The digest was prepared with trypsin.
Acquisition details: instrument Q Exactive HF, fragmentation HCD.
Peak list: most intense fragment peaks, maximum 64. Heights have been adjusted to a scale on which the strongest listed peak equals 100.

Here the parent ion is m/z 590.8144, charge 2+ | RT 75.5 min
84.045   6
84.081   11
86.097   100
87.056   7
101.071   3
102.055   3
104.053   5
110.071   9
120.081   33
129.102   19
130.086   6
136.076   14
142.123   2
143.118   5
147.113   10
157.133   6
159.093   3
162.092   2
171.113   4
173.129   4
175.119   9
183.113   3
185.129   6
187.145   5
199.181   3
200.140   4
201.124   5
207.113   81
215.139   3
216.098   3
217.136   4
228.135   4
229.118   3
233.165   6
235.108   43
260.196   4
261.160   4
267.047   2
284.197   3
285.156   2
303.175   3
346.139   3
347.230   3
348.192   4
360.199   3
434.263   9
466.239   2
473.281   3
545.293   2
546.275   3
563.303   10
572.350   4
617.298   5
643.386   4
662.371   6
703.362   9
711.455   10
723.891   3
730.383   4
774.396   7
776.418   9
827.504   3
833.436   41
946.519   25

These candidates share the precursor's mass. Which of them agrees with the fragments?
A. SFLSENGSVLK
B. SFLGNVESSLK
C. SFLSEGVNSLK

Result: B, SFLGNVESSLK. Count of matched b and y ions: 6 for A, 11 for B and 7 for C.

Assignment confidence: very high
Peak identities:
Imm-E-H2O 84.05
Imm-K-NH3 84.08
Imm-L/I 86.10
Imm-N 87.06
Imm-E 102.06
Imm-F 120.08
y1-H2O 129.10
y1-NH3 130.09
int(LG-CO) 143.12
y1 147.11
int(LG) 171.11
int(SL-CO) 173.13
int(SL-H2O) 183.11
int(SL) 201.12
a2 207.11
int(VE) 229.12
int(FL-CO) 233.17
b2 235.11
y2 260.20
int(FL) 261.16
int(LGN) 285.16
y3 347.23
b3 348.19
y4 434.26
y5-H2O 545.29
y5-NH3 546.28
y5 563.30
y6 662.37
y7 776.42
y8 833.44
y9 946.52